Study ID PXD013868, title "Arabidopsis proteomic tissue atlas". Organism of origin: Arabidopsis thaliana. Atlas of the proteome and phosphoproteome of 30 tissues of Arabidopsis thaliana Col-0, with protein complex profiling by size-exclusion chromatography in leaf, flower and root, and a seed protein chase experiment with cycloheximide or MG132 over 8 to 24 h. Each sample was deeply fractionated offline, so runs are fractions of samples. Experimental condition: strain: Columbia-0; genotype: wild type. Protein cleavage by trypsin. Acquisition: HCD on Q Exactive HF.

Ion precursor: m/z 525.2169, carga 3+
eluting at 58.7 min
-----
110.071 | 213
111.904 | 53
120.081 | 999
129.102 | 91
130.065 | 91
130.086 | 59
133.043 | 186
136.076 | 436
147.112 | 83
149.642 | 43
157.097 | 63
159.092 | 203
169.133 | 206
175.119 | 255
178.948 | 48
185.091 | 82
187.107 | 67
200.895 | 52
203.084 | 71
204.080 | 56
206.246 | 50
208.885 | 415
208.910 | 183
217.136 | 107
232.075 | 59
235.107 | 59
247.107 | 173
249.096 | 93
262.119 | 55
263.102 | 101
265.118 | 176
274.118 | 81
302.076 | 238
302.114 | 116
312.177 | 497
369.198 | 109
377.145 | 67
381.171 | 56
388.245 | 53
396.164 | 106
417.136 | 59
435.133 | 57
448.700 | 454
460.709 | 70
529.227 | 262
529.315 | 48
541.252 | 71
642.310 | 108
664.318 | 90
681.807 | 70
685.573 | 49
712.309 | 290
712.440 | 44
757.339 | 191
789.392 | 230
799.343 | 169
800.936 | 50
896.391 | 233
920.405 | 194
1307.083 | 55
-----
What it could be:
#1 GGFDWDPSGGGGGDHR: 0.99
Monoisotopic mass: 1572.6342 Da
Intensity explained: 40%
Measured neutral mass: 1572.629 Da
What each peak is:
110.071,imm(H)
120.081,imm(F)
159.092,imm(W)
175.119,y1
262.119,b3
312.177,y2
377.145,b4
417.136,DWD internal
448.700,y10++
541.252,y5
712.309,y8
799.343,y9
896.391,y10
Likely interfering peptide: EYC[+57.0215]AMYDIC[+57.0215]GHR, 3+, precursor 525.54. Ions: y3 369.198, y4 529.227, y5 642.310, y6 757.339, y7 920.405